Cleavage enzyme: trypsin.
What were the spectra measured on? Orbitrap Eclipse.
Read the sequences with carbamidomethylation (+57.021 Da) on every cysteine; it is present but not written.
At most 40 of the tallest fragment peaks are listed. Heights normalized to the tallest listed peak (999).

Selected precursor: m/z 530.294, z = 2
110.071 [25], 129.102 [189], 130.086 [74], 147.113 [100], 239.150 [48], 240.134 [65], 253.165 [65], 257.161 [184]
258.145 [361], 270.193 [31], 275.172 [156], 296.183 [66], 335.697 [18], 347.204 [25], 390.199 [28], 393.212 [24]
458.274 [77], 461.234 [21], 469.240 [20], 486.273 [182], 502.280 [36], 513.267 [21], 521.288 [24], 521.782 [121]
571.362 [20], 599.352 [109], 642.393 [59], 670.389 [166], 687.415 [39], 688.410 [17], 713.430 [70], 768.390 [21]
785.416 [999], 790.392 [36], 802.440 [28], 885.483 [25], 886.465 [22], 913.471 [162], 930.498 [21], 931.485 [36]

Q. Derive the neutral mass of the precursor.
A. Result 1058.573 Da; calc: (m/z − 1.00728) × 2.

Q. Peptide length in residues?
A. 9 residues.

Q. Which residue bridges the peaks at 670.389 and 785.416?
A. For a gap of 115.027, the match is aspartate (D), with residue mass 115.027.

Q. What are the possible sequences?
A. LRSELADQK
Assignment confidence: secure

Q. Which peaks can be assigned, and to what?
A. y1-H2O (129.102) | y1-NH3 (130.086) | y1 (147.113) | b2-NH3 (253.165) | y2-H2O (257.161) | y2-NH3 (258.145) | b2 (270.193) | y2 (275.172) | b6++ (335.697) | y3 (390.199) | b7++ (393.212) | a4 (458.274) | y4 (461.234) | b4-NH3 (469.240) | b4 (486.273) | p-H2O++ (521.288) | p-NH3++ (521.782) | b5 (599.352) | a6 (642.393) | b6 (670.389) | b7-NH3 (768.390) | b7 (785.416) | y7 (790.392) | a8 (885.483) | b8 (913.471)

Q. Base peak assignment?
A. m/z 785.416 = b7; the first 7 residues (LRSELAD), charge 1+.

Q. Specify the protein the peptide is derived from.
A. Chaperone protein ClpB (clpB, P9WPD1), residues 445 to 453.